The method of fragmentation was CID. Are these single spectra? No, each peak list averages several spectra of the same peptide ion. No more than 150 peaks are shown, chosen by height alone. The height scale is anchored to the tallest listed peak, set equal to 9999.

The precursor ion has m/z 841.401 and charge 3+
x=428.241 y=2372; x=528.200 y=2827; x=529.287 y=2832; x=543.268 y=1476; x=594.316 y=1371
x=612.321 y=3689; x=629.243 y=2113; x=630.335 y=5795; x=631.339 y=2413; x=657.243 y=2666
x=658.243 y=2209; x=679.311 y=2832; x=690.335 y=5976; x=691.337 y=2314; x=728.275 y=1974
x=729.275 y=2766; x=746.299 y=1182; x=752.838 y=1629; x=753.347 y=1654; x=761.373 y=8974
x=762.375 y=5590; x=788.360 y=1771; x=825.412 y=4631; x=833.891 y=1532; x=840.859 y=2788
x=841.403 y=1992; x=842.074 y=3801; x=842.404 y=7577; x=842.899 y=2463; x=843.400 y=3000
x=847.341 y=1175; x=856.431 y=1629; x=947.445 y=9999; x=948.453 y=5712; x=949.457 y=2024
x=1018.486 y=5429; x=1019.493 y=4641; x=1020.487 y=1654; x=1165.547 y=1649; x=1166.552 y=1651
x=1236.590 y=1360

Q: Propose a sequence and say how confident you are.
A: IVSTGATPEWDEAFAWAFDSPPK, firm, 99%

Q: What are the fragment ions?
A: 428.241 -> y4+; 528.200 -> internal PEWD; 529.287 -> b6+; 543.268 -> y5+; 612.321 -> b7-H2O+; 630.335 -> b7+; 631.339 -> b7+ iso1; 657.243 -> internal PEWDE; 658.243 -> internal PEWDE iso1; 690.335 -> y6+; 691.337 -> y6+ iso1; 728.275 -> internal PEWDEA; 761.373 -> y7+; 762.375 -> y7+ iso1; 856.431 -> b9+; 947.445 -> y8+; 948.453 -> y8+ iso1; 949.457 -> y8+ iso2; 1018.486 -> y9+; 1019.493 -> y9+ iso1; 1020.487 -> y9+ iso2; 1165.547 -> y10+; 1166.552 -> y10+ iso1; 1236.590 -> y11+

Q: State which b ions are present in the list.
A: b6, b7 and b9.

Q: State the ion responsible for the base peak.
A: The ion y8+ accounts for m/z 947.445: the last 8 residues (WAFDSPPK), charge 1+.